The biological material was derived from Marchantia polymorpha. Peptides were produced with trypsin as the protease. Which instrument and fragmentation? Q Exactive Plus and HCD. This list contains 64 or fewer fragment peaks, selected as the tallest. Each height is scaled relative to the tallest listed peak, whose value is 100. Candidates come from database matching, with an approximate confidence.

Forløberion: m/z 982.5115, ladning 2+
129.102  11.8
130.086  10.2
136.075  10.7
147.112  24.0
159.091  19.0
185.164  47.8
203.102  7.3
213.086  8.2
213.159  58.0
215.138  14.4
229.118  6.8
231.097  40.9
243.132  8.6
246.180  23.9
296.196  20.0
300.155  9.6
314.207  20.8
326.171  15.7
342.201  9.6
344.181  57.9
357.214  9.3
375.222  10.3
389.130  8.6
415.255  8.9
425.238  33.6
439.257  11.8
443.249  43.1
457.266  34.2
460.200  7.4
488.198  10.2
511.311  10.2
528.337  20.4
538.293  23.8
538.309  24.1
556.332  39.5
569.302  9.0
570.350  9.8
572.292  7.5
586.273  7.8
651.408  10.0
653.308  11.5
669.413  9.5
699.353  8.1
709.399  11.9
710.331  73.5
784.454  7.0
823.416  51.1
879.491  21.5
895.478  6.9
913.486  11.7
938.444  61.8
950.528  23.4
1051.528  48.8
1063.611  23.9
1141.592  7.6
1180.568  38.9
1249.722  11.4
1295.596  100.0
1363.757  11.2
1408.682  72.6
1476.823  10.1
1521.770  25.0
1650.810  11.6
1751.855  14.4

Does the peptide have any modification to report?
No, none.

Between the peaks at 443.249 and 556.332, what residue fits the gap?
Peak-to-peak difference 113.083; matches leucine or isoleucine (L/I), residue mass 113.084.

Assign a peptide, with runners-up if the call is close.
VLTELLDELDIGDYEVK
Confidence: 99%

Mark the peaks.
129.10 = y1-H2O, 130.09 = y1-NH3, 136.08 = immonium Y, 147.11 = y1, 185.16 = a2, 203.10 = TE-CO internal, 213.09 = TE-H2O internal, 213.16 = b2, 215.14 = LT internal, 229.12 = LD internal, 231.10 = TE internal, 243.13 = EL internal, 246.18 = y2, 296.20 = b3-H2O, 314.21 = b3, 326.17 = LTE-H2O internal, 342.20 = LLD internal, 344.18 = LTE internal, 357.21 = y3-H2O, 375.22 = y3, 415.26 = a4, 425.24 = b4-H2O, 443.25 = b4, 457.27 = LTEL internal, 528.34 = a5, 556.33 = b5, 651.41 = b6-H2O, 653.31 = y5, 669.41 = b6, 710.33 = y6, 823.42 = y7, 895.48 = b8-H2O, 913.49 = b8, 938.44 = y8, 1051.53 = y9, 1141.59 = b10, 1180.57 = y10, 1295.60 = y11, 1408.68 = y12, 1521.77 = y13, 1650.81 = y14, 1751.86 = y15

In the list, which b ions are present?
b2, b3, b4, b5, b6, b8 and b10.

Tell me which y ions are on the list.
y1, y2, y3, y5, y6, y7, y8, y9, y10, y11, y12, y13, y14 and y15.

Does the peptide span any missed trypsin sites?
Zero missed sites.